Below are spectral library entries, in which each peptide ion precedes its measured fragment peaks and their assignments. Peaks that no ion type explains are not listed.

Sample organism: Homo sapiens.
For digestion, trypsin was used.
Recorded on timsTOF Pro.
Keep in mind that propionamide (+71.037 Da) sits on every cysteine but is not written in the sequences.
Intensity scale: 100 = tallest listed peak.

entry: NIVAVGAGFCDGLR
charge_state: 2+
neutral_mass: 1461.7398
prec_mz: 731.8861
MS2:
327.204 : 15 = b3 / 381.217 : 11 = b4-NH3 / 398.244 : 42 = b4 / 497.314 : 8 = b5 / 618.310 : 8 = y12++ / 722.867 : 8 = prec-H2O++ / 781.366 : 15 = y6 / 838.389 : 48 = y7 /
909.427 : 17 = y8 / 966.446 : 100 = y9 / 1065.515 : 26 = y10 / 1136.553 : 33 = y11 / 1235.621 : 31 = y12
$$$$
ID confidence: 0.99

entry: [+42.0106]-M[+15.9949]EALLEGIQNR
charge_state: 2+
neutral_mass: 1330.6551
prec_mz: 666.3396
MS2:
319.098 : 45 = b2 / 326.137 : 15 = b3-CH4SO / 390.136 : 100 = b3 / 503.223 : 22 = b4 / 570.295 : 12 = y5-NH3 / 587.328 : 55 = y5 / 716.372 : 58 = y6 / 829.449 : 70 = y7 /
924.549 : 43 = y8-H2O / 942.538 : 75 = y8 / 1013.582 : 26 = y9 / 1142.628 : 14 = y10
$$$$
ID confidence: 0.99

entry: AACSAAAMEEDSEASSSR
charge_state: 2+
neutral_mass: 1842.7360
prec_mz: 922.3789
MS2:
349.186 : 25 = y3 / 436.214 : 49 = y4 / 475.201 : 49 = b5 / 507.256 : 35 = y5 / 528.226 : 24 = b6-H2O / 546.237 : 100 = b6 / 617.270 : 65 = b7 / 723.328 : 32 = y7 /
748.309 : 48 = b8 / 838.360 : 30 = y8 / 913.872 : 35 = prec-NH3++ / 967.397 : 76 = y9 / 1096.436 : 82 = y10 / 1227.479 : 74 = y11 / 1298.514 : 70 = y12 / 1299.522 : 73 = y12 13C /
1369.549 : 54 = y13
$$$$
ID confidence: 0.99